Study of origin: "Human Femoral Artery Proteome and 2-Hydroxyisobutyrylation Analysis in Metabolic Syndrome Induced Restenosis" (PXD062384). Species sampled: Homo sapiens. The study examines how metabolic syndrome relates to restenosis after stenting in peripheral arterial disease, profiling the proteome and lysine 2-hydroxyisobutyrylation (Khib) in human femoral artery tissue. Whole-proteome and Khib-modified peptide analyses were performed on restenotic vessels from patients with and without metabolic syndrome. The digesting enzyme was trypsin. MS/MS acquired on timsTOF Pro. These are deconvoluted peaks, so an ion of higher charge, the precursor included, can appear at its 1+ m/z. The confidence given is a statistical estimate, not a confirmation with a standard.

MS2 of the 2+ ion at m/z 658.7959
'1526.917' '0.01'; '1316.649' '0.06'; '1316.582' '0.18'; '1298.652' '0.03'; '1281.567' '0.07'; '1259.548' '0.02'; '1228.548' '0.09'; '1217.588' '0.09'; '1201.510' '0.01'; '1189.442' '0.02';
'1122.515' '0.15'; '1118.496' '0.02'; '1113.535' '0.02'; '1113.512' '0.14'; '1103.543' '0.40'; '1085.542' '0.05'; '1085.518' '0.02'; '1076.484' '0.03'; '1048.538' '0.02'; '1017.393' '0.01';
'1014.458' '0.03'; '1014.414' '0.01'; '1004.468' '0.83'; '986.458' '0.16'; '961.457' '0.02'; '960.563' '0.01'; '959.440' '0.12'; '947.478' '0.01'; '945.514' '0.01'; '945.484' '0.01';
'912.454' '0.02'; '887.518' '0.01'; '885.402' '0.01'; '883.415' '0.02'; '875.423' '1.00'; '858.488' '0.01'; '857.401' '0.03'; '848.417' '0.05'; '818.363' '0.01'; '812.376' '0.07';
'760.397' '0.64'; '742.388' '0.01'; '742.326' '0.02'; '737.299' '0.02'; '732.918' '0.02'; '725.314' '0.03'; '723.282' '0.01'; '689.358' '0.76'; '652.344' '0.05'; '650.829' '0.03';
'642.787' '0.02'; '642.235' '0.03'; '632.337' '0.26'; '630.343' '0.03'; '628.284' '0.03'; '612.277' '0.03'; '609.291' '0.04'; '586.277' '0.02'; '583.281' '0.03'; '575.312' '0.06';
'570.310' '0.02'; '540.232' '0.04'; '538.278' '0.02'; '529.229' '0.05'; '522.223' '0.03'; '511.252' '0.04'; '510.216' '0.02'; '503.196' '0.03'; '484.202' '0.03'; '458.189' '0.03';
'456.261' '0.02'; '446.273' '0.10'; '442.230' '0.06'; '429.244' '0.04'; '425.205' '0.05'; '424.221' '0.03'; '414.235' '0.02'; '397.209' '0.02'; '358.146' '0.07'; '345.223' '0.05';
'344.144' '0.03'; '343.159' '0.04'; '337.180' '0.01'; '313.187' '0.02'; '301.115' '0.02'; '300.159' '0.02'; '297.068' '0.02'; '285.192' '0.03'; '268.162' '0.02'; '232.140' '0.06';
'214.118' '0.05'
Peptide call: GHYFC[+57.0215]SVYGAR
Confidence: 90%
Modified residues: carbamidomethylation on C5
Formula: C59H81N17O16S
Calculated monoisotopic mass: 1315.5768 Da
Precursor mass error: +0.3 ppm
Share of listed intensity explained: 9%
Bond coverage: 6 of 10
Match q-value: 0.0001
Order taken from the database: S6-Y8, G9-R11
Interpreted peaks: 358.15 b3+, 652.34 y6+, 812.38 y7+, 959.44 y8+, 1014.41 b8+, 1122.52 y9+, 1259.55 y10+, 1316.58 prec+